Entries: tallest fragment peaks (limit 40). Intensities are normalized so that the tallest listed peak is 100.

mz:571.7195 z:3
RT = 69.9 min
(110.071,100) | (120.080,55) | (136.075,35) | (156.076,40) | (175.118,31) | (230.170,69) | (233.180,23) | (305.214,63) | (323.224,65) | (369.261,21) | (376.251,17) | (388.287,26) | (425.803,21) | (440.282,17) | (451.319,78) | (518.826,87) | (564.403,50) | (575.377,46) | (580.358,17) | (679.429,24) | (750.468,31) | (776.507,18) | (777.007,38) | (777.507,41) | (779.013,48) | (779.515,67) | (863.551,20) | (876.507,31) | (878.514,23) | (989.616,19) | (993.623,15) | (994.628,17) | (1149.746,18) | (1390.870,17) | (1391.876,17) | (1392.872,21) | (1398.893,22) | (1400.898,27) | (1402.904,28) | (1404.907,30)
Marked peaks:
| m/z | ion |
|---|---|
| 305.214 | cleaved tag |
| 369.261 | b1^2 |
| 425.803 | b2^2 |
| 451.319 | y1 |
| 564.403 | y2 |
| 575.377 | b5^2 |
| 679.429 | y3 |
| 750.468 | y4 |
| 863.551 | y5 |
| 1149.746 | b5 |
First choice: [TMTpro]-K[TMTpro]IIADIK[TMTpro], probable, 85%; [TMTpro]-K[TMTpro]LLADLK[TMTpro], outside chance, 10%
Leucine and isoleucine cannot be told apart here.
Elemental formula: C61[13C]21H144N12[15N]6O19
Mass error: -0.9 ppm
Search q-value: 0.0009
Measured neutral mass: 1712.137 Da

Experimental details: Sample species: Homo sapiens. The proteins underwent trypsin digestion. Mass spectrometer: Orbitrap Exploris 480. Fragmentation method: HCD.